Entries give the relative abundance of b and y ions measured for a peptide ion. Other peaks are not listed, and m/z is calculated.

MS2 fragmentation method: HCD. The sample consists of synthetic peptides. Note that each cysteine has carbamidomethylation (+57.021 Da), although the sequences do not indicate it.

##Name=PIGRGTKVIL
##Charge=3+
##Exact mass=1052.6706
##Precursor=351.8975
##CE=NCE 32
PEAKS
132.10,66 [y1]
211.14,14 [b2]
245.19,29 [y2]
355.72,53 [b7^2]
405.25,54 [b8^2]
422.27,11 [y8^2]
424.27,8 [b4]
478.82,5 [y9^2]
582.34,27 [b6]
710.43,100 [b7]
809.50,15 [b8]
843.54,3 [y8]
$$$$

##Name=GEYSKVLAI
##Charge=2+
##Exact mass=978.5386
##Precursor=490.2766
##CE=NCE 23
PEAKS
132.10,57 [y1]
187.07,65 [b2]
203.14,44 [y2]
316.22,4 [y3]
350.13,10 [b3]
389.21,4 [b7^2]
397.24,38 [y7^2]
415.29,2 [y4]
424.73,9 [b8^2]
437.17,5 [b4]
461.77,2 [y8^2]
543.39,12 [y5]
565.26,4 [b5]
630.42,49 [y6]
664.33,14 [b6]
777.41,44 [b7]
793.48,100 [y7]
848.45,76 [b8]
$$$$

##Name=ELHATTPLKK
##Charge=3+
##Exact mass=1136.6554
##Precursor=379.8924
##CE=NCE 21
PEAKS
147.11,6 [y1]
243.13,3 [b2]
243.18,72 [y4^2]
275.21,12 [y2]
276.64,2 [b5^2]
293.70,5 [y5^2]
327.17,3 [b6^2]
344.22,3 [y6^2]
375.69,1 [b7^2]
379.74,17 [y7^2]
388.29,16 [y3]
448.27,47 [y8^2]
451.23,4 [b4]
485.34,100 [y4]
496.28,8 [b9^2]
504.81,5 [y9^2]
552.28,10 [b5]
586.39,4 [y5]
653.33,6 [b6]
687.44,2 [y6]
758.48,1 [y7]
$$$$

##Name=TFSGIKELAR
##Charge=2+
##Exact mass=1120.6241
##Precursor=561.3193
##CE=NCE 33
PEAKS
175.12,16 [y1]
246.16,2 [y2]
249.12,22 [b2]
308.69,3 [y5^2]
336.16,3 [b3]
359.24,10 [y3]
365.23,3 [y6^2]
393.18,4 [b4]
393.75,8 [y7^2]
437.26,52 [y8^2]
488.28,19 [y4]
506.26,2 [b5]
510.80,26 [y9^2]
616.38,42 [y5]
729.46,10 [y6]
763.40,2 [b7]
786.48,30 [y7]
873.52,100 [y8]
1020.58,4 [y9]
$$$$

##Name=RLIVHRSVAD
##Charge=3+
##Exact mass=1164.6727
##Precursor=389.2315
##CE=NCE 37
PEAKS
134.04,94 [y1]
205.08,17 [y2]
270.19,79 [b2]
310.21,14 [b5^2]
383.28,100 [b3]
388.26,85 [b6^2]
431.77,61 [b7^2]
481.31,19 [b8^2]
482.34,39 [b4]
547.28,19 [y5]
619.40,23 [b5]
684.34,31 [y6]
783.41,7 [y7]
$$$$

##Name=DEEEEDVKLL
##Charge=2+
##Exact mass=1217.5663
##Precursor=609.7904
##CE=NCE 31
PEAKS
132.10,28 [y1]
245.08,100 [b2]
245.19,25 [y2]
373.28,52 [y3]
374.12,35 [b3]
472.35,16 [y4]
487.76,2 [y8^2]
503.16,18 [b4]
587.38,13 [y5]
632.20,6 [b5]
716.42,19 [y6]
747.23,13 [b6]
845.46,21 [y7]
846.30,13 [b7]
974.50,20 [y8]
1087.48,9 [b9]
$$$$